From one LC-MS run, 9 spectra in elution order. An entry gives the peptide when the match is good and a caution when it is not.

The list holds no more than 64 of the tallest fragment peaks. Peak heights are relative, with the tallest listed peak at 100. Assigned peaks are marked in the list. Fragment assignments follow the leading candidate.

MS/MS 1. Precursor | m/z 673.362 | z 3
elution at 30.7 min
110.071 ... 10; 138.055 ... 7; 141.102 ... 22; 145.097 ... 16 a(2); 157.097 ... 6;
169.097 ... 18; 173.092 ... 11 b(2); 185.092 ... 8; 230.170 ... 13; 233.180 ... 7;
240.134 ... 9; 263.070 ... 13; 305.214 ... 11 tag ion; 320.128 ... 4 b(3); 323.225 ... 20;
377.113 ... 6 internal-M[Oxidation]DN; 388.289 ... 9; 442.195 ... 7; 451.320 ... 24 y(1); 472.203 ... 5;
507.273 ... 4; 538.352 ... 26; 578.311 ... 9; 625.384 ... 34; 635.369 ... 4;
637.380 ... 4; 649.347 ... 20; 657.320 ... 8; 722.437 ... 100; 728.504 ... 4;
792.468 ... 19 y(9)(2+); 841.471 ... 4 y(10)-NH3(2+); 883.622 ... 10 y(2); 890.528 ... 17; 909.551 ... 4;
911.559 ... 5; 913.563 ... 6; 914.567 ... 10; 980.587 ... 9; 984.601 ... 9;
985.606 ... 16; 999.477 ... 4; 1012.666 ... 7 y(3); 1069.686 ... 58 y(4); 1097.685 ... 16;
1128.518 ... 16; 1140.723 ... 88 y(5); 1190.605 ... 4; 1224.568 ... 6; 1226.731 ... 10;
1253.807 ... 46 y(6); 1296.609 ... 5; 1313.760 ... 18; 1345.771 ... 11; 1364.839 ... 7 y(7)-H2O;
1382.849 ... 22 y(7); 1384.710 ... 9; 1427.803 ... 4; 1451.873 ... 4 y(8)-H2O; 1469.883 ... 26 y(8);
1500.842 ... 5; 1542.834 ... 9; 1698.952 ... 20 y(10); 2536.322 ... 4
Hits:
1. TAM[Oxidation]DNSEIAGEK[TMTpro]K[TMTpro] | 99%
Chemical formula: C72[13C]14H146N18[15N]4O30S
Calculated monoisotopic mass: 2017.0647 Da
Taxon: Rattus norvegicus
Precursor neutral mass: 2017.064 Da
Order not fixed by the main ion series: T1-A2

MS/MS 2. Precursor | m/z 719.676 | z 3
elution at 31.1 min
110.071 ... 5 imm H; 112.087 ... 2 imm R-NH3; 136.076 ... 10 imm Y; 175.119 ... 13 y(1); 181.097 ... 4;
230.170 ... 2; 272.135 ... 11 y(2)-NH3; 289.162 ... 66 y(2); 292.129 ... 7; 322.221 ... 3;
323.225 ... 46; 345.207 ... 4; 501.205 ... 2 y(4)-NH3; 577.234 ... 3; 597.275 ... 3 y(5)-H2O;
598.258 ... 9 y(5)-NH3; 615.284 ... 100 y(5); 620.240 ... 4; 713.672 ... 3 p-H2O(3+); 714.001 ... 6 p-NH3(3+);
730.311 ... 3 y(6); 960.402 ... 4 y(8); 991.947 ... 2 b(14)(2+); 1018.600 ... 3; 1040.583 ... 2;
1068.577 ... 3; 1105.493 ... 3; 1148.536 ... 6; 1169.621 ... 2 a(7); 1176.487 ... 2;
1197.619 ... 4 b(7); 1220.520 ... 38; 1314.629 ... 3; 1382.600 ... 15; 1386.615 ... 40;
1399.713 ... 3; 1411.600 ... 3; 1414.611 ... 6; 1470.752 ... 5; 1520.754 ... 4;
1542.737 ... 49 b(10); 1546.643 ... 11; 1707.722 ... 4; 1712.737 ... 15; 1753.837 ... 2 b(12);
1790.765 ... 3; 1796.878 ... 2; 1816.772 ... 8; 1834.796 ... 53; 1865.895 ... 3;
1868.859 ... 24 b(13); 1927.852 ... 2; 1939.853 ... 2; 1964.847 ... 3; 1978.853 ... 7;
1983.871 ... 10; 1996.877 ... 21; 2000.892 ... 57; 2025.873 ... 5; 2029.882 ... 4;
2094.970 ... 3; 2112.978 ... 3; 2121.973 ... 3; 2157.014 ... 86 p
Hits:
1. [TMTpro]-YQLSIHETEDPNDNR with a sodium ion in place of a proton (+21.982 Da) (unlocalised) | 40%
Precursor neutral mass: 2156.006 Da

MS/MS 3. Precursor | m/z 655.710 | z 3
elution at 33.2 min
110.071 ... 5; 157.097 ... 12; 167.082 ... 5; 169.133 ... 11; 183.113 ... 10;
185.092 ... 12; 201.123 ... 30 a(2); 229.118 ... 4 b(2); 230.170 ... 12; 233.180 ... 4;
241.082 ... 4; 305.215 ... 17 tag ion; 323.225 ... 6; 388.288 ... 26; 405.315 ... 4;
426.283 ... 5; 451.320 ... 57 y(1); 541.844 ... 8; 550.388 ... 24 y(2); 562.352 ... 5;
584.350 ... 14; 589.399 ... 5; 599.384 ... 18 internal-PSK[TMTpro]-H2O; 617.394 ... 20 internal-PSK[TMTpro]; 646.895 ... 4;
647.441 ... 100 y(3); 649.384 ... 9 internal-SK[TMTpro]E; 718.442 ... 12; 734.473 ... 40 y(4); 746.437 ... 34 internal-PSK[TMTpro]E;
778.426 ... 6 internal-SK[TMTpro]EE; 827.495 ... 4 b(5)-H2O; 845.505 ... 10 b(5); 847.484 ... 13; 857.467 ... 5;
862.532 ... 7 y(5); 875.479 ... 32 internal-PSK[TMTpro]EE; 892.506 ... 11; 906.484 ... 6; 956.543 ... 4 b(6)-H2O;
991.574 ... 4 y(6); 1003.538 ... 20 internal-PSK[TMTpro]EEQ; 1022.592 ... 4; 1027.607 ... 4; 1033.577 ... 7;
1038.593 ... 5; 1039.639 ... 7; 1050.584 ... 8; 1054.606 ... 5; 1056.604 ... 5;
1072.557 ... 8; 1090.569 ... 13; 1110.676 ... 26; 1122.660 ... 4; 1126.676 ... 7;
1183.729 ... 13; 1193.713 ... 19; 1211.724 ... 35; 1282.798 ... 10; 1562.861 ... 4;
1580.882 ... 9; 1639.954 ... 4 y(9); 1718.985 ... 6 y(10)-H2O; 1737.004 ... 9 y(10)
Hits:
1. EVPSK[TMTpro]EEQSPVK[TMTpro] | 99%
Chemical formula: C74[13C]14H147N17[15N]4O28
Calculated monoisotopic mass: 1964.1076 Da
Taxon: Rattus norvegicus
Precursor neutral mass: 1964.108 Da
Order not fixed by the main ion series: E1-V2, S4-K5

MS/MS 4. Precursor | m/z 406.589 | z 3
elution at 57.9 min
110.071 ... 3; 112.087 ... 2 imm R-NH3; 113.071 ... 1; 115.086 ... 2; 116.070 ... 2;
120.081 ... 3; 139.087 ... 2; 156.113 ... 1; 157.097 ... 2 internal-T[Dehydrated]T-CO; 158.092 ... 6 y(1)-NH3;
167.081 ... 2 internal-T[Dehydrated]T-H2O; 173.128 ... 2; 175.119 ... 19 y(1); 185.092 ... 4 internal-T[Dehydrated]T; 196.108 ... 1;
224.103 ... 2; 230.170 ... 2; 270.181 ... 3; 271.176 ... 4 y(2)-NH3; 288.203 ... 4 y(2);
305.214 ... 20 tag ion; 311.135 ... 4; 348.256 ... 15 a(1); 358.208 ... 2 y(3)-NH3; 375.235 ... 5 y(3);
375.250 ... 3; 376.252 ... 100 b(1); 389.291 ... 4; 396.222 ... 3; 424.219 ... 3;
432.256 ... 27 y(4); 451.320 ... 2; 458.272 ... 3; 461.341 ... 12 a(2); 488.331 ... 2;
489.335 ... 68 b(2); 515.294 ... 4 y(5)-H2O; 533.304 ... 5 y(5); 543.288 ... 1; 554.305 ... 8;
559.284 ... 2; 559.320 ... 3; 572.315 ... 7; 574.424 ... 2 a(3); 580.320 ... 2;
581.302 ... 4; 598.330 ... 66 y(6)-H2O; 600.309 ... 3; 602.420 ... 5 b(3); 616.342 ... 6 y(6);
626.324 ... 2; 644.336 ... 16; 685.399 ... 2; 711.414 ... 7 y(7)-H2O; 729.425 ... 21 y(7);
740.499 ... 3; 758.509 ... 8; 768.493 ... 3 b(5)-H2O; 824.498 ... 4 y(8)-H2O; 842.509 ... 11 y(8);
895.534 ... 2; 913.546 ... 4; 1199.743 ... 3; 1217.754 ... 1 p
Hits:
1. [TMTpro]-ALLT[Dehydrated]TGSLR | 85%
Chemical formula: C48[13C]7H97N13[15N]2O15
Calculated monoisotopic mass: 1216.7464 Da
Taxon: Rattus norvegicus
Precursor neutral mass: 1216.745 Da
Order not fixed by the main ion series: none

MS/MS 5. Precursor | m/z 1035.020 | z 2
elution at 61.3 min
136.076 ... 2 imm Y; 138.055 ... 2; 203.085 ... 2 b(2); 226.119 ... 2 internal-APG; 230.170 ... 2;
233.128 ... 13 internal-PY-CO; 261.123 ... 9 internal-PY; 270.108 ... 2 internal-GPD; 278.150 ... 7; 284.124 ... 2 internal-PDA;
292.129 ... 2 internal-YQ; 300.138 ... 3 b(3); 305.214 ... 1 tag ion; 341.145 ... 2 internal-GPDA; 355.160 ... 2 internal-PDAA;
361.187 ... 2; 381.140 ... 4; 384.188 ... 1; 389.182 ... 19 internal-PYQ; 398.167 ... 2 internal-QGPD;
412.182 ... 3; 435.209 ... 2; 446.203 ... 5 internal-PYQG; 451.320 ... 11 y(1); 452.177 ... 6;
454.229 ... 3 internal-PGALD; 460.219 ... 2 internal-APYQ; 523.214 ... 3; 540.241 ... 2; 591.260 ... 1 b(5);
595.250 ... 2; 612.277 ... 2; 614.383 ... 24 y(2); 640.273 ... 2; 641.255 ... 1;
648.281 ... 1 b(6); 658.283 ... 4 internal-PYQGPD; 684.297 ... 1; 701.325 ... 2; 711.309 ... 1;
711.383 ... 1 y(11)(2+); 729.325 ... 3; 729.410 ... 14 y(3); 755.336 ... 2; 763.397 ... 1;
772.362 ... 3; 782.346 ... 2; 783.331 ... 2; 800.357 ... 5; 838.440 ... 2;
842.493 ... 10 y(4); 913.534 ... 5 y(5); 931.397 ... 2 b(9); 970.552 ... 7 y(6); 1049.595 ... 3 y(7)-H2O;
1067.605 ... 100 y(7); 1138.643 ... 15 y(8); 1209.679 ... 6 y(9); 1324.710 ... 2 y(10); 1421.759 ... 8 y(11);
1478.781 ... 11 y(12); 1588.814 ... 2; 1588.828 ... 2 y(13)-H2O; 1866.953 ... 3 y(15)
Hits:
1. MAPYQGPDAAPGALDYK[TMTpro] | 99%
Chemical formula: C87[13C]7H142N20[15N]2O28S
Calculated monoisotopic mass: 2068.0260 Da
Precursor neutral mass: 2068.025 Da
Order not fixed by the main ion series: M1-A2, Y4-Q5

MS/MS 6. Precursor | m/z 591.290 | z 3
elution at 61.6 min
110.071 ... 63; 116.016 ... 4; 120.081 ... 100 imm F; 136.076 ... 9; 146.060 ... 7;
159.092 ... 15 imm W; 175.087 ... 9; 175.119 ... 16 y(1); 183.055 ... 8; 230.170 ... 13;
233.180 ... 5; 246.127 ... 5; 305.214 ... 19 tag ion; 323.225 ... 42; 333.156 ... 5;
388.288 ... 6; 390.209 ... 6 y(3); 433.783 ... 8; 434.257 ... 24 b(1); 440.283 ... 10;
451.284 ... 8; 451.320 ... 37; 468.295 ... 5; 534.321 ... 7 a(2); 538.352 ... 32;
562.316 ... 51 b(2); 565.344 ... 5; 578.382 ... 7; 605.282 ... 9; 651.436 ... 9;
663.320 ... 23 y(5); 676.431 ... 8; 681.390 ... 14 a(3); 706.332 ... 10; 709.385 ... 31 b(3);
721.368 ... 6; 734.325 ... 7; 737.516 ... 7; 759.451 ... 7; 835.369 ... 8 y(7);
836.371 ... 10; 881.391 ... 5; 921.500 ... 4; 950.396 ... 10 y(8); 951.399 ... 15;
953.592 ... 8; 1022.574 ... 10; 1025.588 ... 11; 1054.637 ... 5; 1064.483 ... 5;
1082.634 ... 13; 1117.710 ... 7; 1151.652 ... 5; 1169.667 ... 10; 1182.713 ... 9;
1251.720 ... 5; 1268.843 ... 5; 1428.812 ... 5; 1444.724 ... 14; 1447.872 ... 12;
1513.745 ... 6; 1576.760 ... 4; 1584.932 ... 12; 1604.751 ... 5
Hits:
1. [TMTpro]-EQFLDGDAW[Oxidation]TNR | 75%
Precursor neutral mass: 1770.848 Da

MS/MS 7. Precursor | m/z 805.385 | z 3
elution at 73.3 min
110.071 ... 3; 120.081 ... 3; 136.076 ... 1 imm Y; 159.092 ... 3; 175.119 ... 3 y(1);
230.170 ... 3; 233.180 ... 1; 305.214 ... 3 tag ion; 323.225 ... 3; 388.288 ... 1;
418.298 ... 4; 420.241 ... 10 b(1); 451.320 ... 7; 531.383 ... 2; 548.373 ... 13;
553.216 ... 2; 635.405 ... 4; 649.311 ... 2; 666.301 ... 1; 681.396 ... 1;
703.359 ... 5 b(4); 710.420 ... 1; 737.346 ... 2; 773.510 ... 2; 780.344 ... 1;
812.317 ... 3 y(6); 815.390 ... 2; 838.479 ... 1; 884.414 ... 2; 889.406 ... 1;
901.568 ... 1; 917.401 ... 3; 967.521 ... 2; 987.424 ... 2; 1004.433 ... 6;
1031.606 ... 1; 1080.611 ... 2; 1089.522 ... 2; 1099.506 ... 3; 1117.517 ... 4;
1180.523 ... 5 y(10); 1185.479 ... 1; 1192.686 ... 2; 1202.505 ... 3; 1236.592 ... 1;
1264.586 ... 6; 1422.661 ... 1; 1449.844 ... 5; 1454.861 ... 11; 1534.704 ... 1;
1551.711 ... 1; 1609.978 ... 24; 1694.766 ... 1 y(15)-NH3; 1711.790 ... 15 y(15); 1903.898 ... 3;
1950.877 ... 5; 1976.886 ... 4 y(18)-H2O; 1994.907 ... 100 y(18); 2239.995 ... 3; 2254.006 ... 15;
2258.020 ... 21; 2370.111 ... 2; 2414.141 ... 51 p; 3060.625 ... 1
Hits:
1. [TMTpro]-DPGEPAVLEGPTLPC[Carbamidomethyl]C[Carbamidomethyl]YGR plus a sodium ion in place of a proton (+21.982 Da), site not determined | 40%
Precursor neutral mass: 2413.133 Da

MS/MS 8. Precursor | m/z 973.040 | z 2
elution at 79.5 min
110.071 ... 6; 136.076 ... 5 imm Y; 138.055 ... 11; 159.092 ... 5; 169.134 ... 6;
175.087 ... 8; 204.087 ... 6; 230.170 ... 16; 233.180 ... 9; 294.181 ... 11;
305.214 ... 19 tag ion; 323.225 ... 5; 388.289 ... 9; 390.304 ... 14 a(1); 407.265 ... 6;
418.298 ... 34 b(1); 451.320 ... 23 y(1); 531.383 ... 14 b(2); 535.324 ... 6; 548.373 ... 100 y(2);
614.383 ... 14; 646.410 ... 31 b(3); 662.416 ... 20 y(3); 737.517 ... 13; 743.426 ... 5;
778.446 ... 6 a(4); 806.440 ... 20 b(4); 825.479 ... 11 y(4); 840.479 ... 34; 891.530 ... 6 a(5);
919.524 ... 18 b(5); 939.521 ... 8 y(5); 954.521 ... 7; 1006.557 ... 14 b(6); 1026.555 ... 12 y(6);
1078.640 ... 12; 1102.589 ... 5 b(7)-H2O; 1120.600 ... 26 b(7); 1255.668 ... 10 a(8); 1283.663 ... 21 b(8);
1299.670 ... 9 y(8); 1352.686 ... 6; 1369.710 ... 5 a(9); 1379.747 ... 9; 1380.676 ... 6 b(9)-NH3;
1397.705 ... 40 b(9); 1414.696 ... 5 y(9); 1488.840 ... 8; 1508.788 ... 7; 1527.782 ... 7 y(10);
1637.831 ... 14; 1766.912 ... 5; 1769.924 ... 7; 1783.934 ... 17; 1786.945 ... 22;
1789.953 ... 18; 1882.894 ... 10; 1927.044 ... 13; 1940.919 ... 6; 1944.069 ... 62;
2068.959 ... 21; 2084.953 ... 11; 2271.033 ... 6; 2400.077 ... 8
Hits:
1. [TMTpro]-ILDC[Carbamidomethyl]LSNYNPK[TMTpro] | 99%
Chemical formula: C74[13C]14H143N17[15N]4O25S
Calculated monoisotopic mass: 1944.0636 Da
Taxon: Rattus norvegicus
Precursor neutral mass: 1944.065 Da
Termini: one end was not made by the enzyme
Order not fixed by the main ion series: none

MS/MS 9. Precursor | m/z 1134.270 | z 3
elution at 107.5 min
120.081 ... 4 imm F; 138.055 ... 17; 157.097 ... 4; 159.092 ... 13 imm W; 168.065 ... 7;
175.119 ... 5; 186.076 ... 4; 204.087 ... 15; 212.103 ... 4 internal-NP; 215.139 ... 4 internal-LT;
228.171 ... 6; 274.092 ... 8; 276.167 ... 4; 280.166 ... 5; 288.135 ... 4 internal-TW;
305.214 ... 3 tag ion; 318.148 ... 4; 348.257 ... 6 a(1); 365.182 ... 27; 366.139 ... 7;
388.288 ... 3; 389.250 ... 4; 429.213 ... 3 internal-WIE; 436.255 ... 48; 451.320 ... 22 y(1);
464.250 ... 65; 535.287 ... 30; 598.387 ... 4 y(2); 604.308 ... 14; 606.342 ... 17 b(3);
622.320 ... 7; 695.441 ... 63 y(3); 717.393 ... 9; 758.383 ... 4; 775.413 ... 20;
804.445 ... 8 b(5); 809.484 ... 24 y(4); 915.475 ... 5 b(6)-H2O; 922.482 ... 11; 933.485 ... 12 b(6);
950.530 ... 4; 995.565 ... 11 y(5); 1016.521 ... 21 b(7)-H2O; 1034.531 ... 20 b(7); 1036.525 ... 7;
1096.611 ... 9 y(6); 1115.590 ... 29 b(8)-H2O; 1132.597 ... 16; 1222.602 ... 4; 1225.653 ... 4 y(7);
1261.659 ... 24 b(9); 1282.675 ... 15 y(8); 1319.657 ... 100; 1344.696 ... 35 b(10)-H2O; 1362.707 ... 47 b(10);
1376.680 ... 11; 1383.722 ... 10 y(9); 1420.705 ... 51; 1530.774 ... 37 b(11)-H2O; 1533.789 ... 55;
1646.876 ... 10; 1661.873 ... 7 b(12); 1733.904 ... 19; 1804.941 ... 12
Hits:
1. [TMTpro]-ATEPTETVQTWIELLTGETWNPFK[TMTpro] with an M+1 precursor | 99%
Chemical formula: C144[13C]14H241N31[15N]4O47
Calculated monoisotopic mass: 3398.7895 Da
Precursor neutral mass: 3399.788 Da (M+1 peak)
Order not fixed by the main ion series: A1-E3, P4-T5, V8-Q9, W11-I12, E13-L15

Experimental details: The sample comes from Rattus norvegicus. Recorded for this sample: material: hippocampus; time: young adult (8 weeks old at start); tmt mix: ethanol gavage and water gavage rats; fraction: 15. enzyme=trypsin. Instrument for these spectra: Q Exactive HF.